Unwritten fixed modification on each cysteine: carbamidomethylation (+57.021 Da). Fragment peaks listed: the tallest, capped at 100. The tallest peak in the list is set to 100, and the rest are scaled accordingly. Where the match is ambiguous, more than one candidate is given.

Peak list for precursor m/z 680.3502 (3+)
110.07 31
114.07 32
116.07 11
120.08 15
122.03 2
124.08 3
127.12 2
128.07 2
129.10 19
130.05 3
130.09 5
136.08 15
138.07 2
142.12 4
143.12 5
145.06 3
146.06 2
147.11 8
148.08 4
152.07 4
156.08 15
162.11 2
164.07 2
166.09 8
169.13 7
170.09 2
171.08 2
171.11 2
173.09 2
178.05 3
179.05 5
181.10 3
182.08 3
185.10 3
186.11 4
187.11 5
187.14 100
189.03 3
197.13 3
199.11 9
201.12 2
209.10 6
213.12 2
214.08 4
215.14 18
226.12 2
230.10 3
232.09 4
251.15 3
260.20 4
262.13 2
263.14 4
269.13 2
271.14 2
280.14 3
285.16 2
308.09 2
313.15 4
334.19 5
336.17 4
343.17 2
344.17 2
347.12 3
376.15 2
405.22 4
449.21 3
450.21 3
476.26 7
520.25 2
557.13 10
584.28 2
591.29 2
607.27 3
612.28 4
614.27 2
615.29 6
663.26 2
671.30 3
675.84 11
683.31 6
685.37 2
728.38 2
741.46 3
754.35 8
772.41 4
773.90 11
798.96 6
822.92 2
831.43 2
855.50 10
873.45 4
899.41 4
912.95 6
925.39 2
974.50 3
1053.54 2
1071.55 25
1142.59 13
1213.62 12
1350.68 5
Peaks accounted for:
imm H: 110.07
imm F: 120.08
imm Y: 136.08
y1-18: 164.07
internal-PT-28: 171.11
internal-PT-18: 181.10
y1: 182.08
a2: 187.14
b2-18: 197.13
internal-PT: 199.11
internal-HA: 209.10
b2: 215.14
internal-HAA: 280.14
y5-18^2+: 334.19
internal-YDP: 376.15
internal-PVHA: 405.22
internal-DPVH: 449.21
internal-PVHAA: 476.26
y12^2+: 675.84
y5: 685.37
y6: 772.41
y14^2+: 773.90
y15^2+: 831.43
y7: 873.45
y16^2+: 912.95
y8: 974.50
y9-18: 1053.54
y9: 1071.55
y10: 1142.59
y11: 1213.62
y12: 1350.68
What it could be:
1. TIYDPVHAAPTTSTRVFY | 0.99
Modified residues: none | Calculated mass: 2038.0160 Da | Intensity explained: 52%

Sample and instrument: Organism of origin: Homo sapiens. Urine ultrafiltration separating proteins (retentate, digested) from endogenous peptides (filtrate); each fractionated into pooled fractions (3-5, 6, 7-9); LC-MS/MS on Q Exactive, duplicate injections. The sample: material: urine; clinical group: healthy; extract: endogenous peptide fraction (ultrafiltrate); fraction: fraction 7-9; method: LC-MS/MS, Q Exactive. MS/MS fragmentation: HCD.